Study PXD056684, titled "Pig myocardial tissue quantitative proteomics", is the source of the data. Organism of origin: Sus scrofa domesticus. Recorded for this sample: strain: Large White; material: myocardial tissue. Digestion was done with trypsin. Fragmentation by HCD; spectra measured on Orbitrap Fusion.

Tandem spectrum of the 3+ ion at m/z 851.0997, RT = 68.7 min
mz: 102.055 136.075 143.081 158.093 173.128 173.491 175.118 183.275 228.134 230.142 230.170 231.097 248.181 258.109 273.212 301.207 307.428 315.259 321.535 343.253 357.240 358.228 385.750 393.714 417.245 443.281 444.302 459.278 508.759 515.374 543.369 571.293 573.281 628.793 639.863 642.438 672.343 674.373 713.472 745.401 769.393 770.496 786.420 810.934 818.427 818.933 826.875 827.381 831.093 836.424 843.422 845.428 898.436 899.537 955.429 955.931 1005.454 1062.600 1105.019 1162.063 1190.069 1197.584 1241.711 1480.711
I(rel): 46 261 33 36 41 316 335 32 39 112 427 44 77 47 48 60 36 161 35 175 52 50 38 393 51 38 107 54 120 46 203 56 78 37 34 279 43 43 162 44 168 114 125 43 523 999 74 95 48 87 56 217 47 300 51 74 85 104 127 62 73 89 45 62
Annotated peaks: [(102.055, "immonium E"), (136.075, "immonium Y"), (158.093, "y1-NH3"), (175.118, "y1"), (228.134, "internal-VAG"), (230.142, "y3++"), (230.170, "intact tag"), (231.097, "internal-TE"), (258.109, "internal-EQ"), (315.259, "a1"), (343.253, "b1"), (393.714, "y6++"), (444.302, "b2"), (459.278, "y3"), (508.759, "y8++"), (515.374, "a3"), (543.369, "b3"), (571.293, "y4-NH3"), (573.281, "y9++"), (628.793, "y10-H2O++"), (642.438, "b4"), (672.343, "y5-NH3"), (713.472, "b5"), (769.393, "y6-NH3"), (770.496, "b6"), (786.420, "y6"), (826.875, "y13++"), (827.381, "y13++ M+1"), (845.428, "parent-NH3+++"), (898.436, "y7-NH3"), (899.537, "b7"), (955.429, "y16++"), (955.931, "y16++ M+1"), (1062.600, "b8"), (1105.019, "y19++")]
Leading candidate: (tmt)-ITVVAGEYNTEETEPTEQRR
How sure: 99%
Chemical formula: C105[13C]4H176N29[15N]O40; Bonds covered: 13 of 19; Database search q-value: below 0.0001; Taxon: Sus scrofa; Neutral mass: 2550.277 Da; Residues whose order the peaks leave open: N9-E11, T13-E14, P15-E17, Q18-R19